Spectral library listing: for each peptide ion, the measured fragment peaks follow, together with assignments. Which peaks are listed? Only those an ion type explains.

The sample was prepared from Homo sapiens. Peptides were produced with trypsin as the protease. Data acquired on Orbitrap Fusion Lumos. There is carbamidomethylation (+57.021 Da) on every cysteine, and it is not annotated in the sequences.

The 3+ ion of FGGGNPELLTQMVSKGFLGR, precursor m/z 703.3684
<pre>
177.1012:58 a2
205.0968:135 b2
212.1010:62 int NP
227.1018:252 int PE
229.0920:66 int GGN
262.1169:92 b3
286.1148:118 int GGGN
340.1860:238 int PEL
416.1563:187 b5-17
433.1826:232 b5
453.2701:62 int PELL
549.3182:174 y5
612.3306:75 y11^2
612.8307:109 y11^2 iso1
642.2466:84 b7-17
668.8750:121 y12^2
677.4106:80 y6
725.4167:143 y13^2
764.4434:315 y7
838.4623:1000 y15^2
863.5129:212 y8
952.5042:133 y18^2
981.0140:166 y19^2
994.5446:260 y9
1122.6061:204 y10
1223.6544:476 y11
1336.7335:98 y12
1449.8235:94 y13
</pre>
Conf.: 0.99